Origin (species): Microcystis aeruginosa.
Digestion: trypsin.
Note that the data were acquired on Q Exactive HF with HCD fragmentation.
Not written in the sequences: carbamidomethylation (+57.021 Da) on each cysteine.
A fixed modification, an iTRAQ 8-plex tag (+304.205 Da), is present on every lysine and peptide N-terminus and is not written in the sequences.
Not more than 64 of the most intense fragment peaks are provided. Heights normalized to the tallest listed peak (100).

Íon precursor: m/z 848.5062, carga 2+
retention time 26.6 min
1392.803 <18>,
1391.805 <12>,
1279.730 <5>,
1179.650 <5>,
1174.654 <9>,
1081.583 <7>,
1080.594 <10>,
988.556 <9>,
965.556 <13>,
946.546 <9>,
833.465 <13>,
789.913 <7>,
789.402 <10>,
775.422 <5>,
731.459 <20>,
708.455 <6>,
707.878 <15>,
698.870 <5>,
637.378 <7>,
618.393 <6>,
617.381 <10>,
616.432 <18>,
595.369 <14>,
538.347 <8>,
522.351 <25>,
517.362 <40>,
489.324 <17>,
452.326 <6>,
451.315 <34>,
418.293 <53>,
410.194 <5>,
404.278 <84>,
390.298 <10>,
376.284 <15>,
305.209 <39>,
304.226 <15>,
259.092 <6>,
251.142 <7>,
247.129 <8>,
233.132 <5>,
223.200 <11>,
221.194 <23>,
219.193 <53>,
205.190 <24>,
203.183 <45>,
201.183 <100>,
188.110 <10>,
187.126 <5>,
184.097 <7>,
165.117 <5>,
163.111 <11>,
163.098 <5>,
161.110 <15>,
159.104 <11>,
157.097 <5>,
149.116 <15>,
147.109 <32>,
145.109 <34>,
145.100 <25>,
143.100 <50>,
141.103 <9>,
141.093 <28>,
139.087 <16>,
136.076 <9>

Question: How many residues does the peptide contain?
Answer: The peptide has 11 residues.

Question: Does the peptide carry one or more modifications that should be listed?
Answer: Yes, the peptide carries deamidation on N4.

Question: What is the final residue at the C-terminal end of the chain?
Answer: Lysine, written K.

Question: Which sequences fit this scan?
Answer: VLVN[Deamidated]GAELGSK (99%)

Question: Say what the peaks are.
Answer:
451.315: y_1
538.347: y_2
595.369: y_3
708.455: y_4
965.556: y_7
1080.594: y_8
1179.650: y_9
404.278: b_1
517.362: b_2
616.432: b_3
731.459: b_4
988.556: b_7
376.284: a_1

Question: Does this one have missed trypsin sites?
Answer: The peptide contains none.

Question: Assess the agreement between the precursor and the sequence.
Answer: The theoretical m/z is 848.5087, which gives an error of -2.9 ppm.

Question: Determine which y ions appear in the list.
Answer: y1, y2, y3, y4, y7, y8 and y9.